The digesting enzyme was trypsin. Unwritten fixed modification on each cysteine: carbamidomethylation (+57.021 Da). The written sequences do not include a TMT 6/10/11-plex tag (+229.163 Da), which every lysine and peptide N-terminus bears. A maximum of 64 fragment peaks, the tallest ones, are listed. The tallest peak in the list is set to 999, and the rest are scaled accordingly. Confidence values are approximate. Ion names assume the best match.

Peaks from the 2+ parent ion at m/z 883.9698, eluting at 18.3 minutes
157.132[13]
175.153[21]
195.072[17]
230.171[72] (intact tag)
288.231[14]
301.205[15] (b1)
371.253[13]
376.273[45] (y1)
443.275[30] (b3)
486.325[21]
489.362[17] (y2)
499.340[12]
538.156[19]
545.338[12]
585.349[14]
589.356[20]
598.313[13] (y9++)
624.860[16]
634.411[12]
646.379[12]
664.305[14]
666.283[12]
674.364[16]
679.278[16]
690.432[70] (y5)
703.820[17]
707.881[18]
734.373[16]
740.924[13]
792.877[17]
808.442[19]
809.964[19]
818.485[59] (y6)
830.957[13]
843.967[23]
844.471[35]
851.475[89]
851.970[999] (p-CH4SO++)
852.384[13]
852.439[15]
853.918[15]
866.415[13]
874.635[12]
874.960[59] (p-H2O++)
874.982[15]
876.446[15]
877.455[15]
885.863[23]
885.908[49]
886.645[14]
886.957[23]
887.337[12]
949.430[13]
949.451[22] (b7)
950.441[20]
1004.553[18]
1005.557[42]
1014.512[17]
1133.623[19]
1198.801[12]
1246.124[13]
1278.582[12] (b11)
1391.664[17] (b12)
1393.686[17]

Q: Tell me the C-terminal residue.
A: Lysine [K].

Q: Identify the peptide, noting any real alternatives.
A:
1) AAAETM(ox)EQGGSLK | high, 99%

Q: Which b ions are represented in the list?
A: b1, b3, b7, b11 and b12.

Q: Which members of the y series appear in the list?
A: y1, y2, y5, y6 and y9.

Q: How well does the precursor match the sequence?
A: The computed m/z is 883.9716; the error is therefore -2.0 ppm.

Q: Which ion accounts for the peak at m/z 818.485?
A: Peak at m/z 818.485, assigned y6: the last 6 residues (QGGSLK), charge 1+.